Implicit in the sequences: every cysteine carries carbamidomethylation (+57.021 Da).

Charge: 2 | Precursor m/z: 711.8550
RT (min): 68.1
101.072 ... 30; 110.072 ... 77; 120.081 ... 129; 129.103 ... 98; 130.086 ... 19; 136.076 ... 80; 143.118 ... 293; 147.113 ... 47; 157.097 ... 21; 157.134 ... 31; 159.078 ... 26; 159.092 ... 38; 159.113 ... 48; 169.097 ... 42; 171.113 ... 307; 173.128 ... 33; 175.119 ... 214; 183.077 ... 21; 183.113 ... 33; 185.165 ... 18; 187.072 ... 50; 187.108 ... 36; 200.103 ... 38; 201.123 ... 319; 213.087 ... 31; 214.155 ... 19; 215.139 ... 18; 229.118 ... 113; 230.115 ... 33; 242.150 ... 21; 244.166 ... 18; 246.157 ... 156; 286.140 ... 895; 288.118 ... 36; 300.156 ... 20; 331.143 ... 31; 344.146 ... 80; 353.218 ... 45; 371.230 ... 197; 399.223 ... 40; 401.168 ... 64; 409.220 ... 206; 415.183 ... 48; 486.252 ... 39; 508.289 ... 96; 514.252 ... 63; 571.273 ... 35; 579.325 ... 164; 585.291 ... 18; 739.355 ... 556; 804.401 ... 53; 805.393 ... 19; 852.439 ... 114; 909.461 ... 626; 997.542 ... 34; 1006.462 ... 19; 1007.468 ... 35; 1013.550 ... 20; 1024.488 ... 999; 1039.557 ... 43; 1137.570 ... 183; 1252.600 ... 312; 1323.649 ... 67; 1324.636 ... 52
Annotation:
175.12: y1
246.16: y2
409.22: y3
508.29: y4
579.33: y5
739.36: y6
852.44: y7
909.46: y8
1024.49: y9
1137.57: y10
1252.60: y11
171.11: b2
286.14: b3
399.22: b4
514.25: b5
571.27: b6
1007.47: y9-NH3
143.12: a2
371.23: a4
486.25: a5
159.08: int AD-CO
187.07: int AD
201.12: int DI-CO
229.12: int DI
300.16: int ADI
331.14: int GLC
344.15: int DID
401.17: int DIDG
415.18: int ADID
136.08: Imm-Y
Top candidate: VADIDGLCAVYAR [0.99]
Calculated monoisotopic mass: 1421.6973 Da
Precursor error: -1.3 ppm
Matched intensity: 83%
Bonds covered: 11 of 12
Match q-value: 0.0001
Precursor neutral mass: 1421.695 Da

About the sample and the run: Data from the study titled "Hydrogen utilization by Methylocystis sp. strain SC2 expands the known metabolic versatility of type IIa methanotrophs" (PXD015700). The sample was obtained from Methylocystis hydrogenophila. Recorded for this sample: strain: SC2; material: cells. Protein cleavage by trypsin. MS used: Q Exactive.